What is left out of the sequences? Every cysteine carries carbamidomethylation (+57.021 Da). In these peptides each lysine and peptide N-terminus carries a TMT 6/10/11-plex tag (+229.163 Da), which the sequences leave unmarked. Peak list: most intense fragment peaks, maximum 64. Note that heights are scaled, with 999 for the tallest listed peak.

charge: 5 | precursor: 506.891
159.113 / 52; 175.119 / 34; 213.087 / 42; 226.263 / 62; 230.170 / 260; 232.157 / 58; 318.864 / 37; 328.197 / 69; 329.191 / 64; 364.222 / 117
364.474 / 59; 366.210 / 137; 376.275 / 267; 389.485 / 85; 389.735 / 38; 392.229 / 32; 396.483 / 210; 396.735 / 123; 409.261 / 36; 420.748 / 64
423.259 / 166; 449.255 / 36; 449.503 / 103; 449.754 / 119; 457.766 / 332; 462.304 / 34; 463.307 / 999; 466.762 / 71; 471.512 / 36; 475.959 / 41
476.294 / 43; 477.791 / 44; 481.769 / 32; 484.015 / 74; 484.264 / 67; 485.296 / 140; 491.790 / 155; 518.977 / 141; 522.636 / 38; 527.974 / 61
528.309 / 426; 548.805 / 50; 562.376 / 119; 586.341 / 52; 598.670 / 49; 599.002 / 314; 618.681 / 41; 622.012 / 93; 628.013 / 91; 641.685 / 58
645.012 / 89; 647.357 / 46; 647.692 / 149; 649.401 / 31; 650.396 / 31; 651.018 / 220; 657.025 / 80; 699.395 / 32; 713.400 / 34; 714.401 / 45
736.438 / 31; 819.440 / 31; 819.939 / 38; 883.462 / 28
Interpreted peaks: 376.28 -> y1, 463.31 -> y2, 232.16 -> y2++, 562.38 -> y3, 649.40 -> y4, 736.44 -> y5, 423.26 -> b3++, 491.79 -> b4++, 328.20 -> b4+++, 548.81 -> b5++, 366.21 -> b5+++, 485.30 -> b6+++, 528.31 -> b7+++, 599.00 -> b9+++, 628.01 -> b10+++, 657.03 -> b11+++, 213.09 -> internal-PD, 230.17 -> intact tag
First choice: EKEHNKEPDSSVSK (very high, 99%)
Monoisotopic mass: 2529.4210 Da
Intensity explained: 51%
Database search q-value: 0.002
Stretches of unproven order: E1-E3, P8-D9

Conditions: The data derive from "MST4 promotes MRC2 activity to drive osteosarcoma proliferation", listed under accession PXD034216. The material is from Homo sapiens. Sample details: strain: SaOS-2; material: osteosarcoma cells; tmt mix: MST4 overexpression and empty vector control, three replicates each. Digestion enzyme: trypsin. Instrument: Orbitrap Fusion, HCD.